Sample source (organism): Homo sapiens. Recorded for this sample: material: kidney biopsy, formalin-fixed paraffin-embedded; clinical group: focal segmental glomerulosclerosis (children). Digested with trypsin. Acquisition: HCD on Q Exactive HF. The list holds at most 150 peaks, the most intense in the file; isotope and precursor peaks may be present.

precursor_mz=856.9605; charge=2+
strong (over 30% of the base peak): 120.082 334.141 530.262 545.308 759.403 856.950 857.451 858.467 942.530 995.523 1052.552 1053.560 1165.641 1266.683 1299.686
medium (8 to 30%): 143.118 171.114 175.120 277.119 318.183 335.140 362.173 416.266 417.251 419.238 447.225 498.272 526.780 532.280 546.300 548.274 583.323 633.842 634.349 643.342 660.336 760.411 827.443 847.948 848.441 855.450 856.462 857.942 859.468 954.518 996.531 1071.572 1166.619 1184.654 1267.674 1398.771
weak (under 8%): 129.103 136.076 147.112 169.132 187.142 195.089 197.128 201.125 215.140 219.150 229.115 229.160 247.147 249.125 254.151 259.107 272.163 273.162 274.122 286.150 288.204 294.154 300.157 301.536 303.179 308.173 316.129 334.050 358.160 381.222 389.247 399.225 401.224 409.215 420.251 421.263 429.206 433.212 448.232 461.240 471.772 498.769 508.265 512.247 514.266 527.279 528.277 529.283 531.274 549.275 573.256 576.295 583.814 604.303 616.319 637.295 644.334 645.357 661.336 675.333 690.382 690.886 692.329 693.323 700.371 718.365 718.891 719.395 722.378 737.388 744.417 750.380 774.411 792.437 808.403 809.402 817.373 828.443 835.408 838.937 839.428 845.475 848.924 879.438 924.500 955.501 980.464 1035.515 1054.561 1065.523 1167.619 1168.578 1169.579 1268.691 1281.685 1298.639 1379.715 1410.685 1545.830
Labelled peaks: {"856.95": "precursor^2", "857.45": "precursor^2 M+1", "1052.55": "y9", "334.14": "b3", "1053.56": "y9 M+1", "759.40": "y6", "1266.68": "y11", "530.26": "b5-H2O", "1165.64": "y10", "995.52": "y8", "120.08": "immonium F", "545.31": "y4", "447.23": "b4", "548.27": "b5", "318.18": "FGL internal", "660.34": "y5", "277.12": "b2", "175.12": "y1", "847.95": "precursor-H2O^2", "633.84": "y11^2", "996.53": "y8 M+1", "498.27": "y8^2", "171.11": "GL internal", "643.34": "b6-H2O", "760.41": "y6 M+1", "954.52": "b9", "526.78": "y9^2", "583.32": "y10^2", "416.27": "y3", "143.12": "GL-CO internal", "634.35": "y11^2 M+1", "719.40": "y13^2 M+1", "1054.56": "y9 M+2", "718.89": "y13^2", "303.18": "y2", "549.28": "b5 M+1", "661.34": "y5 M+1", "527.28": "y9^2 M+1", "448.23": "b4 M+1", "272.16": "GLT internal", "254.15": "GLT-H2O internal", "195.09": "GH internal", "1035.52": "y9-NH3", "690.38": "y12^2", "215.14": "LT internal", "498.77": "y8^2 M+1", "286.15": "y2-NH3", "316.13": "b3-H2O", "690.89": "y12^2 M+1", "308.17": "LGH internal", "792.44": "y14^2", "358.16": "DEI internal", "197.13": "LT-H2O internal", "700.37": "b7-H2O", "259.11": "b2-H2O", "249.13": "a2"}
Possible peptides:
- [Formyl]-TFGLTLGHVVDEIQR (prob. 0.90)
Modified residues: formylation on the N-terminus
Elemental formula: C76H121N21O24
Matched intensity: 60%
Bonds covered: 13 of 14
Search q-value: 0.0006
Protein match: Peroxisomal bifunctional enzyme (EHHADH, Q08426)
Species: Homo sapiens
Measured neutral mass: 1711.906 Da